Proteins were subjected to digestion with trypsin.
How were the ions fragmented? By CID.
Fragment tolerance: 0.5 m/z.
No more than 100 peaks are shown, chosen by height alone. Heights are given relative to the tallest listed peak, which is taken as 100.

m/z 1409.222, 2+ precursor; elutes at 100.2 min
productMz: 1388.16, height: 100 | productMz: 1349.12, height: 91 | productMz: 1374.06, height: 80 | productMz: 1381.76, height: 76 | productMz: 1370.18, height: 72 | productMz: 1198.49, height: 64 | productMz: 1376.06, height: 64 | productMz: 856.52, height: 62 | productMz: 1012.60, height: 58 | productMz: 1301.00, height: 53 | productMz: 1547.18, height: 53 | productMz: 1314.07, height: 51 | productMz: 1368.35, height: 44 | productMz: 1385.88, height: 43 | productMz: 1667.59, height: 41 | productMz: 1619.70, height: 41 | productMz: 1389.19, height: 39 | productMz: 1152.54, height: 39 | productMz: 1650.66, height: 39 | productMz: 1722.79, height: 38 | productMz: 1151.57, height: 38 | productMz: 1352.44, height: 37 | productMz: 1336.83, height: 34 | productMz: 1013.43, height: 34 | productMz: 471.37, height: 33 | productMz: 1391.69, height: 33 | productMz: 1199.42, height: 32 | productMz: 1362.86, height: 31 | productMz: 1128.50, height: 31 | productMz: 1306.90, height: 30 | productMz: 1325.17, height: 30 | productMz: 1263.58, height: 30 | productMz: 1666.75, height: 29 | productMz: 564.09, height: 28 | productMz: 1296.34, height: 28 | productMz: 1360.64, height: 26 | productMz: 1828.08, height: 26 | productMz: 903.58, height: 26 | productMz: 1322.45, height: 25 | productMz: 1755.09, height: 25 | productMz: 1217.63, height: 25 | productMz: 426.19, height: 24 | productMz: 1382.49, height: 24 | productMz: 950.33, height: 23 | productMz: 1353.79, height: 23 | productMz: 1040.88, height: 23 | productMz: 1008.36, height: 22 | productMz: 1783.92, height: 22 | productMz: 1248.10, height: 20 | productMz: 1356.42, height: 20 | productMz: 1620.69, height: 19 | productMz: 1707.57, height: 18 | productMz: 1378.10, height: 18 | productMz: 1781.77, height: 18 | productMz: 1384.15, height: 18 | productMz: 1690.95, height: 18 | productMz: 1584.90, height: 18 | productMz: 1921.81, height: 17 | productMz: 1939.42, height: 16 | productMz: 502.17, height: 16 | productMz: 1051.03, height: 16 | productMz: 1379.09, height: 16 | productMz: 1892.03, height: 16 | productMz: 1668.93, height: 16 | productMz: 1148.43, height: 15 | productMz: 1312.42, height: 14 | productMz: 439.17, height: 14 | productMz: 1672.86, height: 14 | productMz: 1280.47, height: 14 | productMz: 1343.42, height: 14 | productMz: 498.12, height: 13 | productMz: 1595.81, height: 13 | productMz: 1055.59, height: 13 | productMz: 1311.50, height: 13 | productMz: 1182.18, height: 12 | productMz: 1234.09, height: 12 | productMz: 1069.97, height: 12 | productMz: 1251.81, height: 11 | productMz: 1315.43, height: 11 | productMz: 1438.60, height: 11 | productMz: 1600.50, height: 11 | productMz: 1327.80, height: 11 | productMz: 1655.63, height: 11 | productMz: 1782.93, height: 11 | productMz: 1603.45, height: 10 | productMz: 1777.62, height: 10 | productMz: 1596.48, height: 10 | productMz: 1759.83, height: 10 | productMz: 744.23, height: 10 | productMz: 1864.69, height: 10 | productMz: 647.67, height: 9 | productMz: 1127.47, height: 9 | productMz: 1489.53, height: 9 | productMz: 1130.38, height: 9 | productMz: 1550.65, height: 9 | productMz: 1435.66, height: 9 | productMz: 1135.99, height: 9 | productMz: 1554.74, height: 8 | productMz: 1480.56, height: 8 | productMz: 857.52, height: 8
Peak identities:
m/z 856.52: y8
m/z 857.52: y8 isotope
m/z 1012.60: y10
m/z 1013.43: y10 isotope
m/z 1127.47: y11
m/z 1151.57: b11
m/z 1198.49: y12
m/z 1199.42: y12 isotope
m/z 1374.06: y27^2
m/z 1595.81: y16
m/z 1619.70: b16
m/z 1620.69: b16 isotope
m/z 1672.86: b17-H2O
m/z 1690.95: b17
Best match: ALFNFGDSLADAGNLIAN[+0.9840]GVPDILATAR (85%); or anything else (15%)
Modified residues: deamidation on N18; Molecular formula: C125H197N33O41; Calculated mass: 2816.4345 Da; Intensity explained: 19%; Bonds covered: 7 of 27; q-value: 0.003; Precursor neutral mass: 2816.429 Da